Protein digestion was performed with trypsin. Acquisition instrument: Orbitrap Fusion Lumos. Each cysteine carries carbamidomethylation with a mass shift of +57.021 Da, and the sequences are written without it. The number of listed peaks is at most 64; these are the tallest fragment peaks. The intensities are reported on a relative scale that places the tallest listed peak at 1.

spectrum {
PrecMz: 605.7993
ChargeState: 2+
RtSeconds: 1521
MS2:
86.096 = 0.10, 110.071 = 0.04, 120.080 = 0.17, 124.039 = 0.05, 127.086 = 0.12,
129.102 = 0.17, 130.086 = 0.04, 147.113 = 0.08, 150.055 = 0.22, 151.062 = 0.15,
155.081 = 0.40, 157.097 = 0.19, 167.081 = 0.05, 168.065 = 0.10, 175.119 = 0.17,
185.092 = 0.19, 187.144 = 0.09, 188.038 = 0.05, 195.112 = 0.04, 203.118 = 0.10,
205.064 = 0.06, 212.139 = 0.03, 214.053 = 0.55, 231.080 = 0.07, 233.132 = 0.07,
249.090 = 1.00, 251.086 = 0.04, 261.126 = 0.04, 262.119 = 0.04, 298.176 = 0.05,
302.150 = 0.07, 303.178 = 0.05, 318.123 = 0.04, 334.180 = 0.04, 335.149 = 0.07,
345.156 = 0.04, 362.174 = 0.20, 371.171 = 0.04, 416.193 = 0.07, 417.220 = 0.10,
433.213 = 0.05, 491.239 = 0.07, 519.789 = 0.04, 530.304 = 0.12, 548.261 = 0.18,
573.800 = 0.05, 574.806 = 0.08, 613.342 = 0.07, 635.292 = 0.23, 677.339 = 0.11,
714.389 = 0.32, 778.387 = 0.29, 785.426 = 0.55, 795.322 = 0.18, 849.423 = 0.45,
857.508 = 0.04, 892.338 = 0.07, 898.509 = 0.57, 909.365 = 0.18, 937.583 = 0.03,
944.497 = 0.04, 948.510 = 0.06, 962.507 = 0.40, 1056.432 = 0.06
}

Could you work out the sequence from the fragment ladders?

Charge 2+ and m/z 605.7993 put the neutral mass of the precursor at 1209.584 Da.

y-ion ladder, read starting at the C-terminus, from H2O plus a proton (19.018):
y1 175.119: +156.101 = R
y2 303.178: +128.059 = Q
y3 417.220: +114.042 = N
y4 530.304: +113.084 = L/I
y5 677.339: +147.035 = M(+15.99)
y6 778.387: +101.048 = T
y7 849.423: +71.036 = A
y8 962.507: +113.084 = L/I
What is left from the last y ion to MH+: 248.08 = possibly M(+15.99) + T

The b series is read from the N-terminus and starts from a proton (1.007):
b2 249.090: +248.083 = possibly M(+15.99) + T
b3 362.174: +113.084 = L/I
b4 433.213: +71.039 = A

From these steps alone: [248.083]LATM(+15.99)LNQR. Each L may be isoleucine.

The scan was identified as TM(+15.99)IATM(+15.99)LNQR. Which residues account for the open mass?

TM(+15.99) weighs 248.083, for the gap of 248.083.
The peptide's calculated mass is 1209.585 Da.

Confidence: 99%
Peak identities:
mz,ion
86.096,L/I immonium
175.119,y1
185.092,b2-CH4SO
231.080,b2-H2O
249.090,b2
298.176,b3-CH4SO
303.178,y2
334.180,a3
362.174,b3
417.220,y3
433.213,b4
530.304,y4
573.800,parent-CH4SO²⁺
613.342,y5-CH4SO
677.339,y5
714.389,y6-CH4SO
778.387,y6
785.426,y7-CH4SO
849.423,y7
898.509,y8-CH4SO
944.497,y8-H2O
962.507,y8